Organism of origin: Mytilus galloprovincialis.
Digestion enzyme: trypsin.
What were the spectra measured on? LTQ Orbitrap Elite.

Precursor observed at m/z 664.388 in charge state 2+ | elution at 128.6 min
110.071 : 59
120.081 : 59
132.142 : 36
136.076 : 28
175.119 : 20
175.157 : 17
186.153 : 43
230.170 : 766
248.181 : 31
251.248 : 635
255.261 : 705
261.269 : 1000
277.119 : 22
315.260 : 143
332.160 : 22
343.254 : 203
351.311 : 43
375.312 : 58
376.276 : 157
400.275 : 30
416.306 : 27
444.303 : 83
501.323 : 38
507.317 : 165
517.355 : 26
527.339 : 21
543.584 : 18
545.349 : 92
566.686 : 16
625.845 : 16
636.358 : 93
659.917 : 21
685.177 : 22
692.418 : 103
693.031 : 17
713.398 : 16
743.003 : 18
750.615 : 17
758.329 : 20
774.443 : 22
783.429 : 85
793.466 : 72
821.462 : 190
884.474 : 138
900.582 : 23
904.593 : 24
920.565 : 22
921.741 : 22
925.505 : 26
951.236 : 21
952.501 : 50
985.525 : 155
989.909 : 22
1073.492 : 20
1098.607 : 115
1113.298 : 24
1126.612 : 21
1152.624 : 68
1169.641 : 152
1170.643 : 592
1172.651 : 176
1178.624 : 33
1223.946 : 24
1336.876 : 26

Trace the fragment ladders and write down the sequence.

The 2+ precursor ion, m/z 664.388, has neutral mass 1326.761 Da.

For the y series, read from the C-terminus and start from water plus a proton (19.018):
y1 376.276: +357.258 = K(+229.16)
y2 507.317: +131.041 = M
y3 636.358: +129.041 = E
y4 783.429: +147.071 = F
y5 884.474: +101.045 = T
y6 985.525: +101.051 = T
Subtract the last y ion from the whole peptide (MH+): 342.24 = L/I with the terminal +229.16

Beginning at a proton (1.007), read the b ions from the N-terminus:
b1 343.254: +342.247 = L/I with the terminal +229.16
b2 444.303: +101.049 = T
b3 545.349: +101.046 = T
b4 692.418: +147.069 = F
b5 821.462: +129.044 = E
b6 952.501: +131.039 = M
Remainder from the last b ion to MH+ minus water: 357.26 = K(+229.16)

This spectrum was matched to (tmt)-LTTFEMK(tmt), which has a computed mass of 1326.762 Da. Caveat: nothing in these steps tells L from I.

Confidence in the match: confident
Peak assignments:
- y1+, 376.276
- y2+, 507.317
- y3+, 636.358
- y4+, 783.429
- y5+, 884.474
- y6+, 985.525
- b1+, 343.254
- b2+, 444.303
- b3+, 545.349
- b4+, 692.418
- b5+, 821.462
- b6+, 952.501
- b3-H2O+, 527.339
- a1+, 315.260
- a2+, 416.306
- a3+, 517.355
- a5+, 793.466
- F immonium, 120.081
- tag ion, 230.170